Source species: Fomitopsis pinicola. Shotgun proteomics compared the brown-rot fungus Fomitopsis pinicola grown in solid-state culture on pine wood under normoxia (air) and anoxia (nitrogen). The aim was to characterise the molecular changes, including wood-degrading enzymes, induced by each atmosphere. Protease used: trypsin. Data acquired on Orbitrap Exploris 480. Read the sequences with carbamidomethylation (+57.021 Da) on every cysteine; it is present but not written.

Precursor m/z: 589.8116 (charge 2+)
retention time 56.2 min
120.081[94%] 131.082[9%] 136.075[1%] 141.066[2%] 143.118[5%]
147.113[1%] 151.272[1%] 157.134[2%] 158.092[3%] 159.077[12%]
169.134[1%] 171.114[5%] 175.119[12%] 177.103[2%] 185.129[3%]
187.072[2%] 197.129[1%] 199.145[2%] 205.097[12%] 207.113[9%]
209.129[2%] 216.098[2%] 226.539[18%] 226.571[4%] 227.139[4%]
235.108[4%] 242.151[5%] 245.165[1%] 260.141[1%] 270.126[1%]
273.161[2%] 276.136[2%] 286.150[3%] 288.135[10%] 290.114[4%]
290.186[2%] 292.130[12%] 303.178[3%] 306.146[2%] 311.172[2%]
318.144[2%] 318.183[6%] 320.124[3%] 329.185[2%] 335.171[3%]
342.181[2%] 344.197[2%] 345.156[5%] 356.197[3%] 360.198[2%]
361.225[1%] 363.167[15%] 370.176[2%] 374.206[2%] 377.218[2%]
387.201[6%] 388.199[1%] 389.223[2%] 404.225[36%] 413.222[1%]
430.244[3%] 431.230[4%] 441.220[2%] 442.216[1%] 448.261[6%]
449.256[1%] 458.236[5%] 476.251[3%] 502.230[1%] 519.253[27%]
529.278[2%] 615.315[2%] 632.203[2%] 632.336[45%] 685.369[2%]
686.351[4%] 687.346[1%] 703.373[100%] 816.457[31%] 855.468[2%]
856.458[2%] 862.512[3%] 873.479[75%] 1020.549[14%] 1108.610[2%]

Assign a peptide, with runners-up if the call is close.
ASFGLALDTQR
Assignment confidence: 0.99
Competing matches: n/a

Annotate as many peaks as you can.
* 120.081 = imm. F
* 131.082 = a(2)
* 141.066 = b(2)-18
* 143.118 = int GL-28
* 157.134 = int LA-28
* 158.092 = y(1)-17
* 159.077 = b(2)
* 171.114 = int GL
* 175.119 = y(1)
* 177.103 = int FG-28
* 185.129 = int LA
* 205.097 = int FG
* 207.113 = int SF-28
* 235.108 = int SF
* 242.151 = int GLA
* 286.150 = y(2)-17
* 288.135 = b(3)-18
* 292.130 = int SFG
* 303.178 = y(2)
* 306.146 = b(3)
* 318.183 = int FGL
* 335.171 = a(4)
* 345.156 = b(4)-18
* 363.167 = b(4)
* 387.201 = y(3)-17
* 404.225 = y(3)
* 458.236 = b(5)-18
* 476.251 = b(5)
* 502.230 = y(4)-17
* 519.253 = y(4)
* 529.278 = b(6)-18
* 615.315 = y(5)-17
* 632.336 = y(5)
* 685.369 = y(6)-18
* 686.351 = y(6)-17
* 703.373 = y(6)
* 816.457 = y(7)
* 855.468 = y(8)-18
* 856.458 = y(8)-17
* 873.479 = y(8)
* 1020.549 = y(9)

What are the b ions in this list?
b2, b3, b4 and b5.